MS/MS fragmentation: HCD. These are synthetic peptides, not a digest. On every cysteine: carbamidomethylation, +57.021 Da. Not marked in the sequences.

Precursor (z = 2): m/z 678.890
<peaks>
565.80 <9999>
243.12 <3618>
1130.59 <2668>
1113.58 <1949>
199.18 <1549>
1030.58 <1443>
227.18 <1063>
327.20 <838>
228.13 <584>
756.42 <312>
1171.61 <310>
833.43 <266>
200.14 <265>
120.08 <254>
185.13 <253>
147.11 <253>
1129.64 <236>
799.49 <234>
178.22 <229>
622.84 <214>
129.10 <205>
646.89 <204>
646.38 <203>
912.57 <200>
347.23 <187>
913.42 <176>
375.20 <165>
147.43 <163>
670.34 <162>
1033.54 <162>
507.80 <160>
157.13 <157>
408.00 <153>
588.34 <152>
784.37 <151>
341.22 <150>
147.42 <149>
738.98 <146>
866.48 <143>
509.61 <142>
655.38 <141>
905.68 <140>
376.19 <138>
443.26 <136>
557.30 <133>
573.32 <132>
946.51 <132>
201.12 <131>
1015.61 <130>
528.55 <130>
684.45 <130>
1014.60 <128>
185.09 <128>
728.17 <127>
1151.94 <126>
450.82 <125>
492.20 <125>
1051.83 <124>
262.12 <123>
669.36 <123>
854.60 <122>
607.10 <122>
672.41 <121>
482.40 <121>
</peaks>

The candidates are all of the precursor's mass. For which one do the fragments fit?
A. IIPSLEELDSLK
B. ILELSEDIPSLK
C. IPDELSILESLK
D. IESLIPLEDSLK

(A)

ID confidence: high
Fragment matches:
  129.10 y1-H2O
  147.11 y1
  185.09 PS internal
  199.18 a2
  201.12 SL internal
  227.18 b2
  347.23 y3
  565.80 y10^2+
  833.43 y7
  946.51 y8
  1033.54 y9
  1130.59 y10